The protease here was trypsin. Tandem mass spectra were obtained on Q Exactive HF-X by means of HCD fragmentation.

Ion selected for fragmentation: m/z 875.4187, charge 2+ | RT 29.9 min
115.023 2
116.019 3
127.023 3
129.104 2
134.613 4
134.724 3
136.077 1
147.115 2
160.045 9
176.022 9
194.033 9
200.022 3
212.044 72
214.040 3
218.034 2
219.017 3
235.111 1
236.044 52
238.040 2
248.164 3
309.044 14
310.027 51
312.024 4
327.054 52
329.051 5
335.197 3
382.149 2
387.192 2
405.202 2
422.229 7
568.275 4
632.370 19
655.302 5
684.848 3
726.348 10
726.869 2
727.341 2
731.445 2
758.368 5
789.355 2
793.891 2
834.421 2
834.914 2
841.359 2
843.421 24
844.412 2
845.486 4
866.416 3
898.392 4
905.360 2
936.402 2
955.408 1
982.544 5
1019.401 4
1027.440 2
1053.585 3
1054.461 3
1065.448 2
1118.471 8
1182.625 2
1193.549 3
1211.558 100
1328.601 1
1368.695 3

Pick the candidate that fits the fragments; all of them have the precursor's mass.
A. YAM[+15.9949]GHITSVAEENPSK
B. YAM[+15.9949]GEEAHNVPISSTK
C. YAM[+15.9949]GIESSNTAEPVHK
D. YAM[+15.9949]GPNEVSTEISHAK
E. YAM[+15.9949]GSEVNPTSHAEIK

Answer: B

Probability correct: 99%
Fragment assignments: 129.104 is y1-H2O | 136.077 is immonium Y | 147.115 is y1 | 235.111 is b2 | 248.164 is y2 | 335.197 is y3 | 382.149 is b3 | 405.202 is y4-NH3 | 422.229 is y4 | 632.370 is y6 | 684.848 is y13(2+) | 731.445 is y7 | 758.368 is y14(2+) | 793.891 is y15(2+) | 841.359 is b8-CH4SO | 843.421 is prec-CH4SO(2+) | 845.486 is y8 | 866.416 is prec-H2O(2+) | 905.360 is b8 | 955.408 is b9-CH4SO | 982.544 is y9 | 1019.401 is b9 | 1053.585 is y10 | 1118.471 is b10 | 1182.625 is y11 | 1328.601 is b12 | 1368.695 is y13